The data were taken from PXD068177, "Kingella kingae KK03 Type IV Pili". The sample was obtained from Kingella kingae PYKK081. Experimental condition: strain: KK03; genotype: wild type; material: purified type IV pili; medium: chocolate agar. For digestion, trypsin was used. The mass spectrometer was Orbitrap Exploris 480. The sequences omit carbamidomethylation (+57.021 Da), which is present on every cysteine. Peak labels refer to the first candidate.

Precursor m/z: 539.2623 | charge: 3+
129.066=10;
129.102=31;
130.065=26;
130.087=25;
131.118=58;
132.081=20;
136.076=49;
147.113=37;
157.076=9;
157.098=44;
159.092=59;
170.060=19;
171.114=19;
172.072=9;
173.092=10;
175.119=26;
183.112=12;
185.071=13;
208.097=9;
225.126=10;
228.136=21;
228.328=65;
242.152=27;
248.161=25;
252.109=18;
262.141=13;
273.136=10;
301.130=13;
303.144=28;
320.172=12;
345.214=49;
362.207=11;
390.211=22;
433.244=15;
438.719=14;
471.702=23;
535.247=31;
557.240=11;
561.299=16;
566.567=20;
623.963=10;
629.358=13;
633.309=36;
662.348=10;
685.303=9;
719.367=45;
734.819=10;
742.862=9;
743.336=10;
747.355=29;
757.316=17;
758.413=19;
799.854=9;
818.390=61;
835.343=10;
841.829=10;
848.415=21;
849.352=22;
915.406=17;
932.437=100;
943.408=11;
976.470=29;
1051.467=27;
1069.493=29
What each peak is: 175.12 y(1)+ | 390.21 y(3)+ | 633.31 y(5)+ | 747.36 y(6)+ | 818.39 y(7)+ | 932.44 y(8)+ | 1069.49 y(9)+ | 535.25 y(9)++ | 242.15 b(2)+ | 915.41 y(8)-NH3+ | 1051.47 y(9)-H2O+ | 743.34 y(13)-NH3++ | 225.13 b(2)-NH3+ | 136.08 imm. Y | 159.09 imm. W
Best hit: LQAAYHNANGWTNR (prob. 99%)
Modifications: none
Formula: C70H102N24O21
Theoretical neutral mass: 1614.7651 Da
Precursor mass error: -0.0 ppm
Share of listed intensity explained: 35%
Backbone bonds with an ion: 8 of 13
Protein: PilC2 (pilC2, B6SE68)
Position in protein: 917-930
Species: Kingella kingae
Precursor neutral mass: 1614.765 Da